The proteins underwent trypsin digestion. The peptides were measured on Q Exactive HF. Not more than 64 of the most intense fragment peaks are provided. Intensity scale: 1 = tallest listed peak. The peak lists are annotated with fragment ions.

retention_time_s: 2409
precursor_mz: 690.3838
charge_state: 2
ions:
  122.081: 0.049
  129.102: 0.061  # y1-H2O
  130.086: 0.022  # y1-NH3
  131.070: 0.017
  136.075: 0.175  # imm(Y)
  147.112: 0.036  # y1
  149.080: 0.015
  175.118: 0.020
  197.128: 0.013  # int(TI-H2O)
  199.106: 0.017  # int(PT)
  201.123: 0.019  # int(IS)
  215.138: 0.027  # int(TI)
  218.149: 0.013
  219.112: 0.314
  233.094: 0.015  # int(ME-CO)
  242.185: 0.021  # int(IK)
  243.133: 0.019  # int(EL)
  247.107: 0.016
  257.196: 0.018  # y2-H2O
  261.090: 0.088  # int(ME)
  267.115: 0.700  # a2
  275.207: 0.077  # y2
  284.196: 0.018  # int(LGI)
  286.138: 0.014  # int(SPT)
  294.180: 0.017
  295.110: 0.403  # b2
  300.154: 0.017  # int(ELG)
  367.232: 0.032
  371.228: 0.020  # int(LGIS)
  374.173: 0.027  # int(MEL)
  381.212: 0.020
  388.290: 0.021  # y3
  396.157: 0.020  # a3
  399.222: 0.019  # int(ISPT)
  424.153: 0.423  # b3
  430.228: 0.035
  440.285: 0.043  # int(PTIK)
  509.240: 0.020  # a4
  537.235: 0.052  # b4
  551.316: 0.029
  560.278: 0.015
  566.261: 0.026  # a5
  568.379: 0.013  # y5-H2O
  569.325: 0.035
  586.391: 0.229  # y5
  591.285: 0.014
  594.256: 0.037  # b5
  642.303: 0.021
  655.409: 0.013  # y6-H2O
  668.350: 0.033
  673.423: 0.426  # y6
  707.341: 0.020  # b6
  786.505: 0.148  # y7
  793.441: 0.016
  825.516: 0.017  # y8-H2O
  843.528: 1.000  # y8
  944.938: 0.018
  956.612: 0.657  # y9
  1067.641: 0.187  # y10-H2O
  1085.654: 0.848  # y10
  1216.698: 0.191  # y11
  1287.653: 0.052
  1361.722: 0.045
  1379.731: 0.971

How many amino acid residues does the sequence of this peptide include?
The peptide has 12 residues.

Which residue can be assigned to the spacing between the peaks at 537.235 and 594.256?
With a residue mass of 57.021, glycine (G) matches the gap of 57.021.

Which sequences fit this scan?
YMELGISPTIKK
Assignment confidence: secure

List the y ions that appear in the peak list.
y1, y2, y3, y5, y6, y7, y8, y9, y10 and y11.

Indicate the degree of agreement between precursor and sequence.
The error is 0.0 ppm, given a calculated m/z of 690.3838.

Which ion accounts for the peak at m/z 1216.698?
The identity of the m/z 1216.698 peak is y11: the last 11 residues (MELGISPTIKK), charge 1+.

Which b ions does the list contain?
b2, b3, b4, b5 and b6.